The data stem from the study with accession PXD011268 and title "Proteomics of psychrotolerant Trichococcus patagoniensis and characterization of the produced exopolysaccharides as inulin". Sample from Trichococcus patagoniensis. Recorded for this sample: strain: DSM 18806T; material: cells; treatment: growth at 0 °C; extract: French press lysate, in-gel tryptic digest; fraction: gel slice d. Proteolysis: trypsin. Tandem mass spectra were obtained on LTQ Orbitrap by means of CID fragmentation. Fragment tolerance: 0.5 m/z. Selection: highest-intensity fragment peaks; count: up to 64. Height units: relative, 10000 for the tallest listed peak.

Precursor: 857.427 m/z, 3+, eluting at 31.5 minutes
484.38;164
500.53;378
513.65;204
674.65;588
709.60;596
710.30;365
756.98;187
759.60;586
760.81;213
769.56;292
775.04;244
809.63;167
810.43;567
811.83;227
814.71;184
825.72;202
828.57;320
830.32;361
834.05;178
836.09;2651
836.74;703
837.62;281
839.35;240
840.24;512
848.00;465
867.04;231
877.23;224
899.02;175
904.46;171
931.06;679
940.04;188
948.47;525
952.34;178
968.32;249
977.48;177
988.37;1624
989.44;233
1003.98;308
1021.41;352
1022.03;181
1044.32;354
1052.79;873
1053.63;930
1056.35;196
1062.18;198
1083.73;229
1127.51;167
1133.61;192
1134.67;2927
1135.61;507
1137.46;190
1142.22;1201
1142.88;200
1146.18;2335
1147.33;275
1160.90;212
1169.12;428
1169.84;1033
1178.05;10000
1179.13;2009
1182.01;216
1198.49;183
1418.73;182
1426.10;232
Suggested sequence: SKSYEDELTVARENALAEM[+15.9949]EIR - 99%
PTMs: oxidation on M19
Molecular formula: C107H176N30O41S
Intensity explained: 46%
Cleavages seen: 11 of 21
Protein: UPF0145 protein C8U37_1214 (C8U37_1214, A0A2T5ICS8)
Residues: 47-68
Measured neutral mass: 2569.259 Da
Residues whose order the peaks leave open: S1-K2, L8-T9, A11-N14, A15-E18, M19-E20, I21-R22
Peak labels: 1178.05 (y20++); 1134.67 (y19++); 988.37 (y17++); 1142.22 (b20++); 1052.79 (y18++); 759.60 (y13++); 948.47 (y8); 710.30 (b6); 1003.98 (b18++); 839.35 (b7); 811.83 (b14++); 1418.73 (y12)